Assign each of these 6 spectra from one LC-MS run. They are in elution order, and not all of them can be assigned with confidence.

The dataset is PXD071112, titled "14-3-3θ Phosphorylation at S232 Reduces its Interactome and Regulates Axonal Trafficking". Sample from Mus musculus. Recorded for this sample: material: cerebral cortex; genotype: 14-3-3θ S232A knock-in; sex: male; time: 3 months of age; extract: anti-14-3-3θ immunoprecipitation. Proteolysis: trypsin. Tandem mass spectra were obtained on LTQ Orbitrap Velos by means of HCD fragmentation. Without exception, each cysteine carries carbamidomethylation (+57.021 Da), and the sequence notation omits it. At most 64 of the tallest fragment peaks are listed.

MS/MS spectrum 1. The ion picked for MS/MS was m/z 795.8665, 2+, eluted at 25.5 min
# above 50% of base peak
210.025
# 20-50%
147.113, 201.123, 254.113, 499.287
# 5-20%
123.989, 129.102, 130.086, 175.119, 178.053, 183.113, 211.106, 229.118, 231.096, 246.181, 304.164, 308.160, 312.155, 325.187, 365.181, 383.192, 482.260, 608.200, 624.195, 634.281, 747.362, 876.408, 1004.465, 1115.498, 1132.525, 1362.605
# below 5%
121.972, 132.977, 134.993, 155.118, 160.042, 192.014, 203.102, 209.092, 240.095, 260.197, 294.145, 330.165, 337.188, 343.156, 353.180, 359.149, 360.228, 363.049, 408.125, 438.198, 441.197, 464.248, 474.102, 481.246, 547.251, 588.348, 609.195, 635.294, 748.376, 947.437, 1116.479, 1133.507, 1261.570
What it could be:
1) [Acetyl]-SVTEQGAELSNEER	85%
Mods: acetylation on the N-terminus; Calculated monoisotopic mass: 1589.7169 Da; Precursor error: +1.0 ppm; Bond coverage: 11 of 13; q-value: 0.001; Order not shown by the fragments: S1-V2, N11-E12
Fragment matches: y1+ at 175.119; y2+ at 304.164; y4+ at 547.251; y5+ at 634.281; y6+ at 747.362; y7+ at 876.408; y8+ at 947.437; y9+ at 1004.465; y10+ at 1132.525; y11+ at 1261.570; y12+ at 1362.605; b2+ at 229.118; b3+ at 330.165; y10-NH3+ at 1115.498; b2-H2O+ at 211.106; b3-H2O+ at 312.155; b4-H2O+ at 441.197; a2+ at 201.123

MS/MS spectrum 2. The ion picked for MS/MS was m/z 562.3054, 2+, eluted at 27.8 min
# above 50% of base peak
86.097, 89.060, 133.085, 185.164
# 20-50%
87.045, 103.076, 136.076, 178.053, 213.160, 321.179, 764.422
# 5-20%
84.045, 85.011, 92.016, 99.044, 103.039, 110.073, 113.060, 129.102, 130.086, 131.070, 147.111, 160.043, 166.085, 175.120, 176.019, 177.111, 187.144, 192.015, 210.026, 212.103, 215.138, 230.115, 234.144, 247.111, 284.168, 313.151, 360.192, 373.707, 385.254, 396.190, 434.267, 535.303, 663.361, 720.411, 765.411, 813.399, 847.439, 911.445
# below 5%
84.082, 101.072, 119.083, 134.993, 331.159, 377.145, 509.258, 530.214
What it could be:
1) IVM[Oxidation]TQTLSSK	75%
Fragment matches: y1+ at 147.111; y2+ at 234.144; y3+ at 321.179; y4+ at 434.267; y5+ at 535.303; y6+ at 663.361; y7+ at 764.422; y8+ at 911.445; b2+ at 213.160; b3+ at 360.192; y1-H2O+ at 129.102; y1-NH3+ at 130.086; y7-H2O++ at 373.707; a2+ at 185.164; internal-TQT-H2O at 313.151; internal-TQT at 331.159; internal-M[Oxidation]TQ at 377.145; immonium Q-NH3 at 84.045; immonium L/I at 86.097; immonium Q at 101.072

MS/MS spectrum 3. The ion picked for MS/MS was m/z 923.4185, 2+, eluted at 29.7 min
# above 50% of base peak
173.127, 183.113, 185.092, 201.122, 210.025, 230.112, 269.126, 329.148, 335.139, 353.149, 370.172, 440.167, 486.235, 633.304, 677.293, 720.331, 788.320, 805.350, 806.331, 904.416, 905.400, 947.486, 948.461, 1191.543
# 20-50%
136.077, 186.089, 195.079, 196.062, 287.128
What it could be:
1) SPNAPEGPGPAGMAATCMK with an M+2 precursor	60%
Fragment matches: y12+ at 1191.543; b2+ at 185.092; b4+ at 370.172; b10+ at 904.416; b4-NH3+ at 353.149

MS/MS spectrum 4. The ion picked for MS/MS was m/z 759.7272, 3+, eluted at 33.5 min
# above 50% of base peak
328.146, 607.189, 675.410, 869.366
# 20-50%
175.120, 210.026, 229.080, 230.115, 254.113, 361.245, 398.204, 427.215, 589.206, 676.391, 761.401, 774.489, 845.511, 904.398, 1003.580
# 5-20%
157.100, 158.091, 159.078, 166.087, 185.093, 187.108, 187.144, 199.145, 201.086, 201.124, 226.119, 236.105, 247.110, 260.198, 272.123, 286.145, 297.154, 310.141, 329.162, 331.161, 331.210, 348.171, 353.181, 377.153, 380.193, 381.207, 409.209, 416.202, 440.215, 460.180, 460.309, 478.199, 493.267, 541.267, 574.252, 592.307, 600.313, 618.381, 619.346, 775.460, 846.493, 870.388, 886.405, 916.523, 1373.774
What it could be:
1) [Formyl]-ADIVM[Oxidation]TQTPSSVSAAVGGTVTIK	75%
Fragment matches: y2+ at 260.198; y3+ at 361.245; y4+ at 460.309; y6+ at 618.381; y7+ at 675.410; y9+ at 845.511; y11+ at 1003.580; y15+ at 1373.774; b3+ at 328.146; b4+ at 427.215; b5+ at 574.252; b8+ at 904.398; b3-H2O+ at 310.141; b4-H2O+ at 409.209; b8-H2O+ at 886.405; internal-SAA at 230.115; internal-PSS-H2O at 254.113; internal-PSS at 272.123; internal-TQT at 331.161; internal-M[Oxidation]TQT at 478.199

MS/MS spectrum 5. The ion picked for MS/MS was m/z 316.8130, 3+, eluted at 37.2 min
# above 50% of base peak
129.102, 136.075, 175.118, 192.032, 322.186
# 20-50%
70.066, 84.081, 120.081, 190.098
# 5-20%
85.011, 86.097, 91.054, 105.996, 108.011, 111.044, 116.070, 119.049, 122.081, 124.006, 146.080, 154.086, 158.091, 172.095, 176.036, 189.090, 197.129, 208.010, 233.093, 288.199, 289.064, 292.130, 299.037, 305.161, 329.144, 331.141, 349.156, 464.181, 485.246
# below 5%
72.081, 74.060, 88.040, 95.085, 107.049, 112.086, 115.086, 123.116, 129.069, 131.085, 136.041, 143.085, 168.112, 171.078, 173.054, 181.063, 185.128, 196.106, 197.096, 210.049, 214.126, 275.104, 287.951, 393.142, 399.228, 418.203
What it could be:
1) M[Dioxidation]KGDYFR	90%
Mods: dioxidation on M1; Calculated monoisotopic mass: 947.4171 Da; Precursor error: +0.1 ppm; Bond coverage: 5 of 6; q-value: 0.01; Order not shown by the fragments: M1-K2
Fragment matches: y1+ at 175.118; y2+ at 322.186; y3+ at 485.246; b2+ at 292.130; b3+ at 349.156; b4+ at 464.181; y1-NH3+ at 158.091; y2-NH3+ at 305.161; b2-NH3+ at 275.104; b3-H2O+ at 331.141; a1+ at 136.041; internal-GD at 173.054; immonium K-NH3 at 84.081; immonium D at 88.040; immonium R-NH3 at 112.086; immonium F at 120.081; immonium Y at 136.075

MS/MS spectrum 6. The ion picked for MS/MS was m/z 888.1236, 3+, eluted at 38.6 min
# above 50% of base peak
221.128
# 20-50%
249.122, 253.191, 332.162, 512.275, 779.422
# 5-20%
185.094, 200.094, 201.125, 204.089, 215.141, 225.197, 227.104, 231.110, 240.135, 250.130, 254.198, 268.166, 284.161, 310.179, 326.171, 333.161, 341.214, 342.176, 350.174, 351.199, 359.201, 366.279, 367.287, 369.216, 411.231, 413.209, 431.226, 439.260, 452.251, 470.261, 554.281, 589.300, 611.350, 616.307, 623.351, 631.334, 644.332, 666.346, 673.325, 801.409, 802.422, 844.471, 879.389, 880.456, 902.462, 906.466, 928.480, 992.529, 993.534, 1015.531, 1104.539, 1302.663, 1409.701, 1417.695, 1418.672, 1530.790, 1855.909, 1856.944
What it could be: unassigned